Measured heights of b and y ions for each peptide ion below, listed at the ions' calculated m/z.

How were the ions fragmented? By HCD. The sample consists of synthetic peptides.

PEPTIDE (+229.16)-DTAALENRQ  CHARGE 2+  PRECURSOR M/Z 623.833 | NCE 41
147.0764=10 [y1]
303.1775=4 [y2]
345.1971=30 [b1]
417.2205=34 [y3]
446.2448=18 [b2]
517.2819=42 [b3]
546.2631=4 [y4]
550.7985=16 [b8^2+]
588.3190=100 [b4]
659.3471=5 [y5]
701.4031=48 [b5]
730.3842=11 [y6]
801.4213=11 [y7]
830.4457=32 [b6]
902.4690=41 [y8]
944.4886=12 [b7]

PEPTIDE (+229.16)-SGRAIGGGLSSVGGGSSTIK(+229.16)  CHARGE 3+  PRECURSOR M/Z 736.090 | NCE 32
245.1835=1 [y2^2+]
265.6660=6 [b3^2+]
295.7074=1 [y3^2+]
301.1846=3 [b4^2+]
317.2022=3 [b1]
357.7266=4 [b5^2+]
374.2237=1 [b2]
376.2757=100 [y1]
386.2374=2 [b6^2+]
414.7481=3 [b7^2+]
443.2588=7 [b8^2+]
468.2716=4 [y8^2+]
489.3598=44 [y2]
499.8009=16 [b9^2+]
517.8058=4 [y9^2+]
530.3248=4 [b3]
543.3169=40 [b10^2+]
586.8329=100 [b11^2+]
590.4075=31 [y3]
601.3619=2 [b4]
636.3671=48 [b12^2+]
664.8778=38 [b13^2+]
677.4395=28 [y4]
693.3885=24 [b14^2+]
714.4460=4 [b5]
718.4013=1 [y14^2+]
721.8993=22 [b15^2+]
764.4716=14 [y5]
765.4153=14 [b16^2+]
771.4675=1 [b6]
808.9313=8 [b17^2+]
821.4930=11 [y6]
859.4551=8 [b18^2+]
878.5145=16 [y7]
885.5104=2 [b8]
915.9972=4 [b19^2+]
917.0232=2 [y18^2+]
935.5359=46 [y8]
945.5339=2 [y19^2+]
998.5944=3 [b9]
1034.6044=6 [y9]
1085.6265=3 [b10]
1121.6364=2 [y10]
1172.6584=4 [b11]
1208.6685=1 [y11]
1271.7269=1 [b12]

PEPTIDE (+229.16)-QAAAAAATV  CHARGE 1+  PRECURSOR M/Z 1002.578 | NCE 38
219.1339=2 [y2]
358.2288=75 [b1]
429.2659=74 [b2]
500.3030=100 [b3]
571.3401=98 [b4]
642.3773=86 [b5]
713.4144=55 [b6]
784.4515=21 [b7]
885.4991=3 [b8]

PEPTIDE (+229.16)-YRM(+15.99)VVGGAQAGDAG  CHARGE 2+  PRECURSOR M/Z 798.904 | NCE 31
147.0764=11 [y2]
262.1034=4 [y3]
319.1248=4 [y4]
390.1619=7 [y5]
393.2336=4 [b1]
504.7785=2 [b7^2+]
518.2205=5 [y6]
540.2971=7 [b8^2+]
549.3347=5 [b2]
604.3264=38 [b9^2+]
639.8450=22 [b10^2+]
668.3557=11 [b11^2+]
703.3005=4 [y9]
725.8691=100 [b12^2+]
761.3877=16 [b13^2+]
795.4385=4 [b4]
802.3690=2 [y10]
894.5069=5 [b5]
1079.5869=5 [b8]
1207.6455=2 [b9]

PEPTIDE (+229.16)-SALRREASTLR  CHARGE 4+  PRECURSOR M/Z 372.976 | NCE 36
175.1190=100 [y1]
271.8467=13 [b5^3+]
288.2030=48 [y2]
314.8609=8 [b6^3+]
317.2022=39 [b1]
329.2159=14 [b4^2+]
388.2393=65 [b2]
389.2507=50 [y3]
391.5668=5 [y10^3+]
401.2332=8 [b9^3+]
416.7354=8 [y7^2+]
438.9279=4 [b10^3+]
476.2827=41 [y4]
501.3234=12 [b3]
507.3063=6 [b7^2+]
547.3198=21 [y5]
657.4245=4 [b4]
676.3624=11 [y6]

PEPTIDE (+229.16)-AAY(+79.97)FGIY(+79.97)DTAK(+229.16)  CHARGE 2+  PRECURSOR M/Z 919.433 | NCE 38
301.2073=97 [b1]
372.2444=89 [b2]
376.2757=100 [y1]
447.3128=43 [y2]
548.3605=91 [y3]
615.2741=58 [b3]
663.3875=23 [y4]
762.3425=31 [b4]
819.3640=27 [b5]
906.4171=18 [y5]
932.4481=22 [b6]
1019.5012=6 [y6]
1076.5227=23 [y7]
1175.4777=5 [b7]
1223.5911=16 [y8]
1290.5046=12 [b8]
1466.6207=2 [y9]
1537.6578=4 [y10]

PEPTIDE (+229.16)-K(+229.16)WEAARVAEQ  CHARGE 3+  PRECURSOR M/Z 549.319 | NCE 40
147.0764=70 [y1]
276.1190=5 [y2]
294.2177=23 [b1^2+]
347.1561=3 [y3]
387.2574=11 [b2^2+]
451.7787=42 [b3^2+]
487.2972=45 [b4^2+]
522.8157=33 [b5^2+]
600.8663=100 [b6^2+]
650.4005=55 [b7^2+]
673.3628=19 [y6]
685.9191=25 [b8^2+]
744.3999=67 [y7]
750.4404=17 [b9^2+]
873.4424=14 [y8]
1059.5217=28 [y9]
1200.7253=3 [b6]